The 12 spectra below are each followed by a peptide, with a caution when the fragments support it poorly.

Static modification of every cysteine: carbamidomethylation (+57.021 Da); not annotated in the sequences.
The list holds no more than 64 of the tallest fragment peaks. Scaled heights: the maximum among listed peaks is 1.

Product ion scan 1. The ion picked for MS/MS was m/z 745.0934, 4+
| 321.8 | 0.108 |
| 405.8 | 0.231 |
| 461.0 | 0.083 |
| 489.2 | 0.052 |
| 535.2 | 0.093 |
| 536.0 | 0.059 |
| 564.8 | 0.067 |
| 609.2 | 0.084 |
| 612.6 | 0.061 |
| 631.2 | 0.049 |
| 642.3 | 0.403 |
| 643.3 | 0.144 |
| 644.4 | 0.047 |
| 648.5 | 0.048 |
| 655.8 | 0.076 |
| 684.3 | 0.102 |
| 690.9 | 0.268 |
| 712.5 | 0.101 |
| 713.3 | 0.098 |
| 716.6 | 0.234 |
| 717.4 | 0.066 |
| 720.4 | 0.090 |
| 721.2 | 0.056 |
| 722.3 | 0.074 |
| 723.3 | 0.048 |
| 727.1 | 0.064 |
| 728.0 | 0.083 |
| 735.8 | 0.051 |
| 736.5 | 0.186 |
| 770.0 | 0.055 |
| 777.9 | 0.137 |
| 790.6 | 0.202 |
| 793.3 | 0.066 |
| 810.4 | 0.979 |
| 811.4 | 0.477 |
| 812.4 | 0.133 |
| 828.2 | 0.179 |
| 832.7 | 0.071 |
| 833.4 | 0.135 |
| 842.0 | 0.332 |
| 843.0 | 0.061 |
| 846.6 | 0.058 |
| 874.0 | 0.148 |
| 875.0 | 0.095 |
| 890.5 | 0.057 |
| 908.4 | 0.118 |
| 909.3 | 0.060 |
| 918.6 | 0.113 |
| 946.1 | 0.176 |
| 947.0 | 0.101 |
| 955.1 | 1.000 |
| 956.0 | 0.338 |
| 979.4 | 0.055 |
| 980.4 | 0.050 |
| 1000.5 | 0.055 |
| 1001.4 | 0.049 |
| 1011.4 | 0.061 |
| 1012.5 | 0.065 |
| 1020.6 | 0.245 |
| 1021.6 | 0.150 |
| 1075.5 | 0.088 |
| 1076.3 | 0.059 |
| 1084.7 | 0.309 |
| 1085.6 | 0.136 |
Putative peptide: N(deam)GADHLLADAYSGHDGSPEMQPAPQNKR
Certainty: 90%
Error: +0.8 ppm
Species: Homo sapiens
Identified fragments:
642.3	y5
321.8	y5^2+
810.4	y7
405.8	y7^2+
535.2	y9^2+
648.5	y11^2+
720.4	y13^2+
777.9	y14^2+
846.6	y15^2+
918.6	y17^2+
690.9	y19^3+
790.6	y22^3+
828.2	y23^3+
874.0	y24^3+
609.2	b6
722.3	b7
793.3	b8
908.4	b9
979.4	b10
712.5	b14^2+
770.0	b15^2+
842.0	b17^2+
1020.6	b20^2+
1084.7	b21^2+
946.1	b19-H2O^2+
1075.5	b21-H2O^2+
955.1	b19^2+ or y27^3+
643.3	y5 M+1
811.4	y7 M+1
909.3	b9 M+1

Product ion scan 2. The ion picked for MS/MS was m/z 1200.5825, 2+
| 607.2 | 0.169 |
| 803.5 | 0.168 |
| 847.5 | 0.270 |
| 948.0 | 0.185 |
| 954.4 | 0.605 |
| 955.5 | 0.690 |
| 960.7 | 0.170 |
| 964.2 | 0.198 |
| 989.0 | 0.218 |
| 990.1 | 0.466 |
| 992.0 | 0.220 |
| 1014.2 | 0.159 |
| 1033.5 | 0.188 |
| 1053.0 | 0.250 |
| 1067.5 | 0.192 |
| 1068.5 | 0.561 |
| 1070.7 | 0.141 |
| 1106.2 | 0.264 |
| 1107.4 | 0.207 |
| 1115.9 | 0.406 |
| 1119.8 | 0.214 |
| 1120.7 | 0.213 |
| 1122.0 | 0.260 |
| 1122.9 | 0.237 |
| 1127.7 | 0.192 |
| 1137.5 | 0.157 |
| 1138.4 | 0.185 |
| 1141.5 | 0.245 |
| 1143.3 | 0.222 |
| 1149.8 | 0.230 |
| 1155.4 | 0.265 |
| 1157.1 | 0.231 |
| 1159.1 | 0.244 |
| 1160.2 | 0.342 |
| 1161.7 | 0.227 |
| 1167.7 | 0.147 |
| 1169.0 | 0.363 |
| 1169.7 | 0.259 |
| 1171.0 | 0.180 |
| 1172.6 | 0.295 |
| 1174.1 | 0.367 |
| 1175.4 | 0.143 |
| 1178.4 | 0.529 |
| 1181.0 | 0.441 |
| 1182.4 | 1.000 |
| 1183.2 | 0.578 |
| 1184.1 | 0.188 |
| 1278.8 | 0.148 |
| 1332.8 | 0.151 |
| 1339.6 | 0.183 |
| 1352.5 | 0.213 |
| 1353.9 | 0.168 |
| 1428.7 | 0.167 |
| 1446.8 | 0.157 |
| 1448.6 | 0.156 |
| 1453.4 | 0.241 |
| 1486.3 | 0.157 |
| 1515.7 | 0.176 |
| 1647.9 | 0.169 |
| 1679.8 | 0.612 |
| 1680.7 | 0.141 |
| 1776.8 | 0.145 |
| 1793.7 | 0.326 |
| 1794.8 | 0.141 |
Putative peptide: AVTGYNDPETGN(deam)IISLFQAM(ox)NK
Certainty: 80%
Identified fragments:
607.2	y5
954.4	y8
1067.5	y9
1352.5	y12
1679.8	y15
1115.9	y20^2+
1446.8	b14
1793.7	b17
1428.7	b14-H2O
1515.7	b15-H2O
1776.8	b17-NH3 or y16-H2O
1680.7	y15 M+1

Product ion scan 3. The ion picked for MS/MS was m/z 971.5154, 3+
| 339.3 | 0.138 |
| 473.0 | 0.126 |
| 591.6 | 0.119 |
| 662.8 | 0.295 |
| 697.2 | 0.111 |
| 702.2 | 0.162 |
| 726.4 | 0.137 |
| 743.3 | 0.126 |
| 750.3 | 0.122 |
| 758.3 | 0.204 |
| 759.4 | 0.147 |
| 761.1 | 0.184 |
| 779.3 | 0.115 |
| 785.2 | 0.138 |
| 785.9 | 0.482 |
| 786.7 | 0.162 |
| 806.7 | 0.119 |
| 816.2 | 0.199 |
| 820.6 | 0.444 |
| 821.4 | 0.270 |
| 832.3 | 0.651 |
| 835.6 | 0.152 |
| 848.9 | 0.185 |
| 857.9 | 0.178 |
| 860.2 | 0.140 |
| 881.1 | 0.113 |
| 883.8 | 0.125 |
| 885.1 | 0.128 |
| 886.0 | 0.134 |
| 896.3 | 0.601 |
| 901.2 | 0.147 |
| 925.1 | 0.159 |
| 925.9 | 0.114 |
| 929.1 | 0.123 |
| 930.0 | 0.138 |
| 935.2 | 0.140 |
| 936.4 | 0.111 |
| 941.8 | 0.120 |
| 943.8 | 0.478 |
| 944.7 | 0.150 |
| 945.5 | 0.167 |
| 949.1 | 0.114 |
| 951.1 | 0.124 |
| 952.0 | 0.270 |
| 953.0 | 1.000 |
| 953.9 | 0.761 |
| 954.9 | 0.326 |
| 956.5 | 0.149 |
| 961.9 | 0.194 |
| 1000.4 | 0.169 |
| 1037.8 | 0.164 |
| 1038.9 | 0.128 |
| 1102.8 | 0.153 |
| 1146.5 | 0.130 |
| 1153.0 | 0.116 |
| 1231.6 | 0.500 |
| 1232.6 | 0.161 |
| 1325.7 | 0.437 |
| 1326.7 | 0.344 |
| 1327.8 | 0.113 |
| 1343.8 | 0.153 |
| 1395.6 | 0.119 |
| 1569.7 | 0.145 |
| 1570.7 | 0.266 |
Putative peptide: QPATPLTVGHLQ(deam)VPLQPSQVPQFSEGR
Certainty: 25%
Other possibilities: QPATPLTVGHLQVPLQ(deam)PSQVPQFSEGR (15%); QPATPLTVGHLQVPLQPSQ(deam)VPQFSEGR (5%)
The doubt is over which residue is modified.
Identified fragments for the leading candidate:
820.6	y7
1231.6	y11
1569.7	y14
956.5	y17^2+
1102.8	y20^2+
1153.0	y21^2+
929.1	y26^3+
1343.8	b13
1325.7	b13-H2O
881.1	b17-H2O^2+
821.4	y7 M+1
1232.6	y11 M+1
1326.7	b13-H2O M+1

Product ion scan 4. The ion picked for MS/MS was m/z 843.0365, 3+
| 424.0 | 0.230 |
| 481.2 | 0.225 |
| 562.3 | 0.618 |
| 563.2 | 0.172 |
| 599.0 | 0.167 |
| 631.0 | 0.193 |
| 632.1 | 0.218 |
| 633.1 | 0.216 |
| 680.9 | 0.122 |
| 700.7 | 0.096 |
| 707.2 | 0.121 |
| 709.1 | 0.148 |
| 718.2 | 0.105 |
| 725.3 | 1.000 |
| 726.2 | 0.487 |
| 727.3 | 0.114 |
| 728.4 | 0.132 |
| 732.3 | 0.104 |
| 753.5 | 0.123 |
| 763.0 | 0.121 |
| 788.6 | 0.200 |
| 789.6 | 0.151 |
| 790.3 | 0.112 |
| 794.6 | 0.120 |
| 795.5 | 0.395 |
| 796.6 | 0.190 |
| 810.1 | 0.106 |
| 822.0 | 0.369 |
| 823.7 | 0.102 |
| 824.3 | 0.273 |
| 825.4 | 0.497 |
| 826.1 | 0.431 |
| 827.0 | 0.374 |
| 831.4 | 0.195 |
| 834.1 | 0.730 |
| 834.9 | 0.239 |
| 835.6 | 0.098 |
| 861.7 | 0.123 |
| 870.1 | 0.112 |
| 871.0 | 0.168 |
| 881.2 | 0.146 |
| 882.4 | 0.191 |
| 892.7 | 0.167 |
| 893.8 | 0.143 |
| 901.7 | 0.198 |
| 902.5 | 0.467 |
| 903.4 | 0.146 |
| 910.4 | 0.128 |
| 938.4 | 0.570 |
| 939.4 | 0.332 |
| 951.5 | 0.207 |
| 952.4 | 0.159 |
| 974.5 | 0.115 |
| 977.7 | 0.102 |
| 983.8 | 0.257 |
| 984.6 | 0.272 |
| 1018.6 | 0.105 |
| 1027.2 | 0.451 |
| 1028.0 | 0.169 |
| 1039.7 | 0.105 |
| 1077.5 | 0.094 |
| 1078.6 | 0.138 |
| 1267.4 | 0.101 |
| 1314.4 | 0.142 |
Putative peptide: LDM(ox)VPHLETDM(diox)MQGGVYGSGGER
Certainty: 50%
Other possibilities: LDM(ox)VPHLETDMM(diox)QGGVYGSGGER (40%)
The doubt is over which residue is modified.
Species: Homo sapiens
Identified fragments for the leading candidate:
562.3	y6
725.3	y7
824.3	y8
881.2	y9
938.4	y10
680.9	y13^2+
1027.2	y19^2+
718.2	y20^3+
709.1	b6
951.5	b8
795.5	b13^2+
983.8	b17^2+
974.5	b17-H2O^2+
563.2	y6 M+1
726.2	y7 M+1
939.4	y10 M+1
952.4	b8 M+1

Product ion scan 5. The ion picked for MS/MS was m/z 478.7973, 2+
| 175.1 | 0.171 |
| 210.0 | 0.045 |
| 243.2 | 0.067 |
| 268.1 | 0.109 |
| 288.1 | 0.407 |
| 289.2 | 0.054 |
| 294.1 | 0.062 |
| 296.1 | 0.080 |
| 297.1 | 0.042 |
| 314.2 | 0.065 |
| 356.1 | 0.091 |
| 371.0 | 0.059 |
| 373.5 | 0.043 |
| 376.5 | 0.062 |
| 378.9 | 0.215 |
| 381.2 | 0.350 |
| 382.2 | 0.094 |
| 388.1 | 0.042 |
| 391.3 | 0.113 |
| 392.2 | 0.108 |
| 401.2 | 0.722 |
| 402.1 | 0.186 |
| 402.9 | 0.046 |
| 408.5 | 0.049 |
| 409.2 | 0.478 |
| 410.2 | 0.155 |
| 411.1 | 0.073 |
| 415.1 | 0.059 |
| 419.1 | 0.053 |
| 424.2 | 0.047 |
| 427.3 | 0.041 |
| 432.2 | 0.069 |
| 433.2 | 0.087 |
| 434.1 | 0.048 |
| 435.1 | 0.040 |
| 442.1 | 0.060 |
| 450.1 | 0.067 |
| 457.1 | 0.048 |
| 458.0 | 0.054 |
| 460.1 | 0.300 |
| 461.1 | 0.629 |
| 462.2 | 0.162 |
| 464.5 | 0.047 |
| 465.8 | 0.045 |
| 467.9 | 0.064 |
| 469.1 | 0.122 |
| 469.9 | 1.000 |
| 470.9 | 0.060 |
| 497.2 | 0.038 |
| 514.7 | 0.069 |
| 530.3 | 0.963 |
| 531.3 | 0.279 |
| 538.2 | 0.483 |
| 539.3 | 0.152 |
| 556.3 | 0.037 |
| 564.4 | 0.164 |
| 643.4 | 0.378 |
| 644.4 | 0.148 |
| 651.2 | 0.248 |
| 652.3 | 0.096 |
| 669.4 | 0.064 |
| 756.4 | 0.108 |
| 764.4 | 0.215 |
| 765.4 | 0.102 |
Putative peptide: TVLNQILR
Certainty: 70%
Identified fragments:
175.1	y1
288.1	y2
401.2	y3
643.4	y5
756.4	y6
378.9	y6^2+
314.2	b3
556.3	b5
669.4	b6
296.1	b3-H2O
538.2	b5-H2O
651.2	b6-H2O
764.4	b7-H2O
469.9	precursor-H2O^2+
402.1	y3 M+1
644.4	y5 M+1

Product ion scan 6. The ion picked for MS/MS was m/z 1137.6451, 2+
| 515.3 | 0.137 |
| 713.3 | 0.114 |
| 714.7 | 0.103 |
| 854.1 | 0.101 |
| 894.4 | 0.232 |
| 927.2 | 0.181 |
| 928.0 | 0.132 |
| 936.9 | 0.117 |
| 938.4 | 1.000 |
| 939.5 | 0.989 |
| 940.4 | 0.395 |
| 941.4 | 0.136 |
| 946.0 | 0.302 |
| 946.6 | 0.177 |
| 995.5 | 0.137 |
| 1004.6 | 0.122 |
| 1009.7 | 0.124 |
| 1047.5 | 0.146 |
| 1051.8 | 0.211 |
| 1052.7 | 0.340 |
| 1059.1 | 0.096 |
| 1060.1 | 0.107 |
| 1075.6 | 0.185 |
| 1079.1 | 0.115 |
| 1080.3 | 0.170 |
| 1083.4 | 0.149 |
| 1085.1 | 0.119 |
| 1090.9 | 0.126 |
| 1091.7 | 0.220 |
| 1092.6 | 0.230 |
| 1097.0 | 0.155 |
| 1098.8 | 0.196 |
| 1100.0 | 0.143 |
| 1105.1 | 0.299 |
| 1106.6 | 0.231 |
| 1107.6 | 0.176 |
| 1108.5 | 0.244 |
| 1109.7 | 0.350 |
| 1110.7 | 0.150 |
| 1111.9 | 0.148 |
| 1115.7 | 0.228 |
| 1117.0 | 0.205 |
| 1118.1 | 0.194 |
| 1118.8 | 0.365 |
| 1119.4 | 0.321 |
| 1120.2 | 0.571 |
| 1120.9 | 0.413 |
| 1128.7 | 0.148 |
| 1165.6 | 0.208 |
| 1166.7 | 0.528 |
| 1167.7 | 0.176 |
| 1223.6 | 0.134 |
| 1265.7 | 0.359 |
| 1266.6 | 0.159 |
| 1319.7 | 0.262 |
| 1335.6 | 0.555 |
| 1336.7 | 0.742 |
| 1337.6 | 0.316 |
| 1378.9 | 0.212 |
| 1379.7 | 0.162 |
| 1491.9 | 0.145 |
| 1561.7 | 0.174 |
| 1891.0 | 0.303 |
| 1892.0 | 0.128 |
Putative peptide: VANVPNTSLLVN(deam)IPQPTPASLK
Certainty: 95%
Error: +5.5 ppm
Species: Homo sapiens
Identified fragments:
515.3	y5
713.3	y7
938.4	y9
1051.8	y10
1166.7	y11
1265.7	y12
1378.9	y13
1491.9	y14
1891.0	y18
946.0	y18^2+
995.5	y19^2+
1052.7	y20^2+
1009.7	b10
1108.5	b11
1223.6	b12
1336.7	b13
1561.7	b15
1091.7	b11-NH3
1319.7	b13-NH3
1128.7	precursor-H2O^2+
1167.7	y11 M+1
1266.6	y12 M+1
1337.6	b13 M+1
1379.7	y13 M+1
1892.0	y18 M+1

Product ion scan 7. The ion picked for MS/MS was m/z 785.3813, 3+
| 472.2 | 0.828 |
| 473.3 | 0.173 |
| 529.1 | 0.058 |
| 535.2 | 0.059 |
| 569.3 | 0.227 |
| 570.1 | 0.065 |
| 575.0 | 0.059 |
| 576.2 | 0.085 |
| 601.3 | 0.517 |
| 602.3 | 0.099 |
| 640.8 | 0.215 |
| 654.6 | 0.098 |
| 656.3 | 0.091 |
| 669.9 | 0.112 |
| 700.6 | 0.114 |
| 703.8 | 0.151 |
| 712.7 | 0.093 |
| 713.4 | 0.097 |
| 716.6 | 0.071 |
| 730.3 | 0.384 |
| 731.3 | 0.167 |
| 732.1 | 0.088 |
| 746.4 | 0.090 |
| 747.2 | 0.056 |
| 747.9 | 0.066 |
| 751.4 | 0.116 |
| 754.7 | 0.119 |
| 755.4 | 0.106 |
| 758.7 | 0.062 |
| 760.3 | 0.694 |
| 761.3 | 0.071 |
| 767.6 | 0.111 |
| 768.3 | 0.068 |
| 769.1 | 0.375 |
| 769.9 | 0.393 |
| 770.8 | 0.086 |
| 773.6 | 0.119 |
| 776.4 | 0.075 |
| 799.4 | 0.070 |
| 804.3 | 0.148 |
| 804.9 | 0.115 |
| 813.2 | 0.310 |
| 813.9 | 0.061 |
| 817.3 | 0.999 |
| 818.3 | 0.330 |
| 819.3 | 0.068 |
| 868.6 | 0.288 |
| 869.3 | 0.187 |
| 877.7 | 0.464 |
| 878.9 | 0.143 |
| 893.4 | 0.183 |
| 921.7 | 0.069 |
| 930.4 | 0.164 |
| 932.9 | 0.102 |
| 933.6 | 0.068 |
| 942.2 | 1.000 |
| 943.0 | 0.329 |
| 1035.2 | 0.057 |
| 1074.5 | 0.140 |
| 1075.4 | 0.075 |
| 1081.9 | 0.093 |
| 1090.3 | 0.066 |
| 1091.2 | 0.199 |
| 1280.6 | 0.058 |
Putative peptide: RLSLVSN(deam)GCYEGSLSEEPSIR
Certainty: 90%
Error: +0.0 ppm
Species: Homo sapiens
Identified fragments:
472.2	y4
601.3	y5
730.3	y6
817.3	y7
930.4	y8
1074.5	y10
893.4	y16^2+
569.3	b5
656.3	b6
576.2	b10^2+
1280.6	b11
640.8	b11^2+
712.7	b13^2+
769.9	b14^2+
813.2	b15^2+
877.7	b16^2+
942.2	b17^2+
799.4	y7-H2O
703.8	b13-H2O^2+
760.3	b14-H2O^2+
932.9	b17-H2O^2+
1081.9	b20-NH3^2+ or b20-H2O^2+
473.3	y4 M+1
570.1	b5 M+1
731.3	y6 M+1
818.3	y7 M+1
1075.4	y10 M+1

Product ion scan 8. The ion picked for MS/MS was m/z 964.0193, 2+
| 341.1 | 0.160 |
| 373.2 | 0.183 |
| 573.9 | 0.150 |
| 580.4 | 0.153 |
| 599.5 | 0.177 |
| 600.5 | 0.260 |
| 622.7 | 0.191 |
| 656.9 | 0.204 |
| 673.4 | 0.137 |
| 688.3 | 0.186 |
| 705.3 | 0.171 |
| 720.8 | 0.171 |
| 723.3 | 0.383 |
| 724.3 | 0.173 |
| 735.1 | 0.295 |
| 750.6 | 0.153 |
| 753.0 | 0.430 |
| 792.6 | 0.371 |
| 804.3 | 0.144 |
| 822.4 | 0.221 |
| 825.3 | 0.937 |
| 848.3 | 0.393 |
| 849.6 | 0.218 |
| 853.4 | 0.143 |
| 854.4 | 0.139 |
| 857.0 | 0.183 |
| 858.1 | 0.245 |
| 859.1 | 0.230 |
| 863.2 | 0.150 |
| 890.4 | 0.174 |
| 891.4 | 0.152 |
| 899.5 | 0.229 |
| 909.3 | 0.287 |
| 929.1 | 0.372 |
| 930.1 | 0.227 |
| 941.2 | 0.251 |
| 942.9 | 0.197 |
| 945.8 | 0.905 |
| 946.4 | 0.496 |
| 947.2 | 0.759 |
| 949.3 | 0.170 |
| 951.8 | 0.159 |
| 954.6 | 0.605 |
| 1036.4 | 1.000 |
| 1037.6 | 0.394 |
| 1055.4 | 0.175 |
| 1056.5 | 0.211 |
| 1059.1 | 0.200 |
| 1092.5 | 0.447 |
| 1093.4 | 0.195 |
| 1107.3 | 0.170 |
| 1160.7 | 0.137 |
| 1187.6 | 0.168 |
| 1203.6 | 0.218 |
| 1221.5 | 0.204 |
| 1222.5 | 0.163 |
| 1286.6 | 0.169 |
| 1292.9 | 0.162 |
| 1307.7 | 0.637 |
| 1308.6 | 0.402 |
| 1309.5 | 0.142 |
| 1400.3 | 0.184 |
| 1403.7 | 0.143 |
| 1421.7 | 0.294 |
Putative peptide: TLQYLSQGNVVFKDSVK picked at isotope +1
Certainty: 45%
Other possibilities: TLQYLSQ(deam)GNVVFKDSVK (30%); TLQYLSQGN(deam)VVFKDSVK (15%)
Species: Homo sapiens
Identified fragments for the leading candidate:
723.3	y6
822.4	y7
1092.5	y10
1307.7	y12
792.6	y14^2+
1203.6	b11
705.3	y6-H2O
1403.7	y13-NH3
688.3	b6-H2O
954.6	precursor-H2O^2+
724.3	y6 M+1
1093.4	y10 M+1
1308.6	y12 M+1

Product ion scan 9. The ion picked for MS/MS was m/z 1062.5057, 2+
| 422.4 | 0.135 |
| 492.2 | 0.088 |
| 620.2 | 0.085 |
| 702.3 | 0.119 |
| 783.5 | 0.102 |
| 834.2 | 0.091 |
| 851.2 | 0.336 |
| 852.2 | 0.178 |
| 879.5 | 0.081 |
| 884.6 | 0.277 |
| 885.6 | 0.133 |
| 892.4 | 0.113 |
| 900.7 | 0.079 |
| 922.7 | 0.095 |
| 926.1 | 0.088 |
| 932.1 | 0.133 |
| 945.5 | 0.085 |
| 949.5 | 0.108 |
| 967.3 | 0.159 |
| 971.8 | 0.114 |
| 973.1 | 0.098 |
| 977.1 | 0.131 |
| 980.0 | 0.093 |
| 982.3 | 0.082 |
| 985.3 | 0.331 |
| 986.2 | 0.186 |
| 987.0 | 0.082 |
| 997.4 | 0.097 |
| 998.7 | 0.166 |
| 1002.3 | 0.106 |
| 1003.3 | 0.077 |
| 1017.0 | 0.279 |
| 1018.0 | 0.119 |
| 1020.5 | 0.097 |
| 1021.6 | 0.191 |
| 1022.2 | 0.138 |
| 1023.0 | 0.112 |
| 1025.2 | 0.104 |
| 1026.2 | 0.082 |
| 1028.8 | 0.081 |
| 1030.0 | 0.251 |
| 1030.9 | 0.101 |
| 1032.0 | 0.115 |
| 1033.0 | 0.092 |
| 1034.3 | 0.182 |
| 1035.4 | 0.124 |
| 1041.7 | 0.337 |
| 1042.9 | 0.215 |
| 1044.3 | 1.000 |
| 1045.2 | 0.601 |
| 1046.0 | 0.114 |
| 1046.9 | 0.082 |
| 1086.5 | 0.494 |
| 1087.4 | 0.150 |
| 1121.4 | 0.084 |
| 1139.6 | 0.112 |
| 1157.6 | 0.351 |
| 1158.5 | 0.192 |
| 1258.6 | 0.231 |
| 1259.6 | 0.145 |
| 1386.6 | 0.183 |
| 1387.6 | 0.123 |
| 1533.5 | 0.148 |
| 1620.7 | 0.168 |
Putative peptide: ENLFSFQTATTTM(diox)QAVFR
Certainty: 90%
Error: -1.2 ppm
Species: Homo sapiens
Identified fragments:
492.2	y4
620.2	y5
783.5	y6
985.3	y8
1086.5	y9
1157.6	y10
1258.6	y11
1386.6	y12
1533.5	y13
1620.7	y14
967.3	b8
1139.6	b10
949.5	b8-H2O
1020.5	b9-H2O
1121.4	b10-H2O
884.6	y7 or y15^2+
986.2	y8 M+1
1087.4	y9 M+1
1158.5	y10 M+1
1259.6	y11 M+1
1387.6	y12 M+1

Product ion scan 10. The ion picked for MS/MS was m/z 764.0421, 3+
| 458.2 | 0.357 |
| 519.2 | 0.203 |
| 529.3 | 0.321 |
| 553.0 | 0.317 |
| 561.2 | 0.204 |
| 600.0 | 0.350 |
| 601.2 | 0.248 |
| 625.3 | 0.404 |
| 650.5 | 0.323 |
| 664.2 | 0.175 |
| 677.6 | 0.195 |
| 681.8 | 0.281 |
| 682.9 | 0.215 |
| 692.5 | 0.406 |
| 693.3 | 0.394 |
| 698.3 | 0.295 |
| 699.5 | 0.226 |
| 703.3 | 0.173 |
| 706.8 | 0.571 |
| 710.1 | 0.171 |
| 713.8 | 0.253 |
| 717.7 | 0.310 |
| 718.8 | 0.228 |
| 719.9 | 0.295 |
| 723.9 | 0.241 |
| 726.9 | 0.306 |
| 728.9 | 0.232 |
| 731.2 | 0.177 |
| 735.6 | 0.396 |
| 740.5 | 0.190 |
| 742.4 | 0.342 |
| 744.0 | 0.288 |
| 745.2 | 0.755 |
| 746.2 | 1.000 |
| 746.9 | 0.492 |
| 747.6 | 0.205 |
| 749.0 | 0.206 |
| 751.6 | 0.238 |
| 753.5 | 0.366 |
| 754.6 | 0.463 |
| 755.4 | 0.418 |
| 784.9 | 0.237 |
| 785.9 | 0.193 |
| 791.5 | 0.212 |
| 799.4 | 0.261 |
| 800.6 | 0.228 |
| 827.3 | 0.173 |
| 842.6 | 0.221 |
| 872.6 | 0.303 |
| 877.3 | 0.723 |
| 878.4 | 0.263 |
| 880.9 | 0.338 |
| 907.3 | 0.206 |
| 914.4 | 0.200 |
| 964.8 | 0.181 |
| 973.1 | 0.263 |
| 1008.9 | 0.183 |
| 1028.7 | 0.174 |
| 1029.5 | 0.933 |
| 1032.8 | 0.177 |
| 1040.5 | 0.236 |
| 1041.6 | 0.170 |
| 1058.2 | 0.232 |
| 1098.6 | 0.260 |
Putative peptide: TMNNFLDREQYGQYALAVR picked at isotope +1
Certainty: 90%
Species: Homo sapiens
Identified fragments:
458.2	y4
529.3	y5
692.5	y6
877.3	y8
1040.5	y9
784.9	y13^2+
1029.5	y17^2+
561.2	b9^2+
625.3	b10^2+
706.8	b11^2+
735.6	b12^2+
799.4	b13^2+
880.9	b14^2+
973.1	b16^2+
1058.2	b18^2+
703.3	b6-H2O
878.4	y8 M+1
1041.6	y9 M+1

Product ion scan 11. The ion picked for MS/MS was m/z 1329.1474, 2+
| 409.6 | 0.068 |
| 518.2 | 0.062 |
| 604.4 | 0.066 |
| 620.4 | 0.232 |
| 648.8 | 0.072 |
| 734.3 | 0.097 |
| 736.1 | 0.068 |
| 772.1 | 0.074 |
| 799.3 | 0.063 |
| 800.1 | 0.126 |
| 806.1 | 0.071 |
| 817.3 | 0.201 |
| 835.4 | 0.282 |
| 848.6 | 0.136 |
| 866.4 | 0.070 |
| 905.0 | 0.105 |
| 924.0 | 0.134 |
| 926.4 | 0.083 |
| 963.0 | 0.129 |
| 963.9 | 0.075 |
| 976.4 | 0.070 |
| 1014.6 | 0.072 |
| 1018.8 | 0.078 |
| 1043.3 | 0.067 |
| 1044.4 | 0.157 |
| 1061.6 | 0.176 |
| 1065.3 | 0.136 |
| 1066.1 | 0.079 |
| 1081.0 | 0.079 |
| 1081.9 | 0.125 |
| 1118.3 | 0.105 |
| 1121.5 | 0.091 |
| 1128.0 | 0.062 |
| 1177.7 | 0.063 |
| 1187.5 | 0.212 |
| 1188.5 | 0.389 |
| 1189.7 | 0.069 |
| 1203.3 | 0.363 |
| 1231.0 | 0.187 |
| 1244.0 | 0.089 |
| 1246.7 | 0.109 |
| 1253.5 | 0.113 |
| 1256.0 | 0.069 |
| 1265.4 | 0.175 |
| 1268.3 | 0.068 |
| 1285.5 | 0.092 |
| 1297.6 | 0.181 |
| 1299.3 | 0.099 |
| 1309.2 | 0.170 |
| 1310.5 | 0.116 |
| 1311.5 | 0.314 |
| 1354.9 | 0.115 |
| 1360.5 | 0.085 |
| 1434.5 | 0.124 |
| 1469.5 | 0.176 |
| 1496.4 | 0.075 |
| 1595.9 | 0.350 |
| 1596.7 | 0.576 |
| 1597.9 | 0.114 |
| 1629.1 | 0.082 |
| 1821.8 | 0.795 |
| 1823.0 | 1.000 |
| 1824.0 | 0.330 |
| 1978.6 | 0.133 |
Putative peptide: EQFDTLTPEPPVDPN(deam)QEVPPGPPR
Certainty: 50%
Other possibilities: EQFDTLTPEPPVDPNQEVPPGPPR picked at isotope +1 (35%); EQFDTLTPEPPVDPNQ(deam)EVPPGPPR (5%)
Species: Homo sapiens
Identified fragments for the leading candidate:
620.4	y6
848.6	y8
976.4	y9
1188.5	y11
1596.7	y15
799.3	y15^2+
1823.0	y17
734.3	b6
835.4	b7
1061.6	b9
1354.9	b12
1469.5	b13
1118.3	y21-H2O^2+
604.4	b5-NH3
817.3	b7-H2O
1043.3	b9-H2O
1044.4	b9-NH3
1189.7	y11 M+1
1597.9	y15 M+1
1824.0	y17 M+1

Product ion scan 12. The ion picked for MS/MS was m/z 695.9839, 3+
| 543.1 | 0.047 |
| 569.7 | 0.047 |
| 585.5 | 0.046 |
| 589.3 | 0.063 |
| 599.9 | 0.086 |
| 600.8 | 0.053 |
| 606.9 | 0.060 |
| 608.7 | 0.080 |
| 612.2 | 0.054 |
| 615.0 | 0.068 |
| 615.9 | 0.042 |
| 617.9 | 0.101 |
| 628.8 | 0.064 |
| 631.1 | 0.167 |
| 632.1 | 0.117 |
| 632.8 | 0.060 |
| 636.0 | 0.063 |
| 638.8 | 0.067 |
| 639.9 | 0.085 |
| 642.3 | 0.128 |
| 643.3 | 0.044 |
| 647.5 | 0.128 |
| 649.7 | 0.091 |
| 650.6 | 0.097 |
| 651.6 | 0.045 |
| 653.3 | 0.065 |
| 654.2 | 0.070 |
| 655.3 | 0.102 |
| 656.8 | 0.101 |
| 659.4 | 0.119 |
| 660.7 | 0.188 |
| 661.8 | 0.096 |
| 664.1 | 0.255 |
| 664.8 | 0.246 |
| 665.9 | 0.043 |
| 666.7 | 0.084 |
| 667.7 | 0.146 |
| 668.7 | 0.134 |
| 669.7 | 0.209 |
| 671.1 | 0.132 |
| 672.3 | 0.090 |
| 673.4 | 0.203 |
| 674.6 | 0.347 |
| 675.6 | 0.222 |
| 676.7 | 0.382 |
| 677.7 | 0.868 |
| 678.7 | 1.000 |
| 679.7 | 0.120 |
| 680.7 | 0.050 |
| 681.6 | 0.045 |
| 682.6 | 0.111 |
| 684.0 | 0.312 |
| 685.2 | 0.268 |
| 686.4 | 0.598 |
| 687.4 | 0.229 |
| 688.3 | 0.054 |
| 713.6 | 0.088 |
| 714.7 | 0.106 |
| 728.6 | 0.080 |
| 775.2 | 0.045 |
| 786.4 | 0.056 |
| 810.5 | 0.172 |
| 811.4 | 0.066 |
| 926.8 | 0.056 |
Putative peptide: AYSGHDGSPEM(ox)QPAPQNKR
Certainty: 50%
Identified fragments:
642.3	y5
810.5	y7
631.1	b6
775.2	b8
643.3	y5 M+1
811.4	y7 M+1

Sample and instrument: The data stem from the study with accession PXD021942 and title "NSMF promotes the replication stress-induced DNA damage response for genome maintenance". The sample analysed here came from Homo sapiens. Experimental condition: strain: HEK293T; material: cell lysate; extract: FLAG-M2 immunoprecipitation, in-gel digest. The proteins underwent trypsin digestion. Acquisition: CID on Orbitrap Fusion Lumos. Expect fragment mass errors of up to 0.5 m/z.